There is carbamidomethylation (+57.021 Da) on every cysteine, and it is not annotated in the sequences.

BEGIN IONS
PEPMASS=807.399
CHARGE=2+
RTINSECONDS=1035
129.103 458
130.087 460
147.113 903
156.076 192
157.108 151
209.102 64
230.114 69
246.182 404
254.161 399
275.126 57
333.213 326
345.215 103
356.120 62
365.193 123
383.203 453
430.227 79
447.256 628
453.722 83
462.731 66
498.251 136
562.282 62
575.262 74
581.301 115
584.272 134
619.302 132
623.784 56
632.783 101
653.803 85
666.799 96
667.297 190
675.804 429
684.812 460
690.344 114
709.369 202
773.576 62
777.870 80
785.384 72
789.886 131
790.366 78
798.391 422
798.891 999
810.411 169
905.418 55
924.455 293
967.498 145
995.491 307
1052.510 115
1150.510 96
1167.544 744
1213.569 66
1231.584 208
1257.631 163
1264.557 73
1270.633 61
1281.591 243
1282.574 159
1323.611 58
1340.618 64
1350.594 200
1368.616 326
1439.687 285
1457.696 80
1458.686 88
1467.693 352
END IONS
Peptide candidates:
  RPEPTQTNAGDNSVK (very high, 99%)
Modified residues: none
Molecular formula: C65H108N22O26
Calculated mass: 1612.7805 Da
Explained intensity: 85%
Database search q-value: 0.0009
Neutral mass: 1612.783 Da
Fragment annotation: 129.10 y1-H2O+ | 130.09 y1-NH3+ | 147.11 y1+ | 230.11 internal TQ | 246.18 y2+ | 254.16 b2+ | 333.21 y3+ | 365.19 b3-H2O+ | 383.20 b3+ | 430.23 y4-NH3+ | 447.26 y4+ | 453.72 b8-H2O++ | 462.73 b8++ | 498.25 b9++ | 562.28 y5+ | 575.26 b11-H2O++ | 581.30 b5+ | 584.27 b11++ | 619.30 y6+ | 632.78 b12-NH3++ | 675.80 b13-H2O++ | 684.81 b13++ | 690.34 y7+ | 709.37 b6+ | 798.39 parent-H2O++ | 798.89 parent-NH3++ | 810.41 b7+ | 924.46 b8+ | 967.50 a9+ | 995.49 b9+ | 1052.51 b10+ | 1150.51 b11-NH3+ | 1167.54 b11+ | 1213.57 y12-H2O+ | 1231.58 y12+ | 1264.56 b12-NH3+ | 1281.59 b12+ | 1340.62 a13+ | 1350.59 b13-H2O+ | 1368.62 b13+ | 1439.69 y14-H2O+ | 1457.70 y14+ | 1467.69 b14+

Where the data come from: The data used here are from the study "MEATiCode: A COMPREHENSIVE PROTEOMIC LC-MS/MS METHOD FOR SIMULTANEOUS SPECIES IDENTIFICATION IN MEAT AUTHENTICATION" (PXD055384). The sample: extract: ammonium bicarbonate protein extract, tryptic digest. Proteolysis: trypsin. The instrument in this experiment was Q Exactive; ions were fragmented by HCD.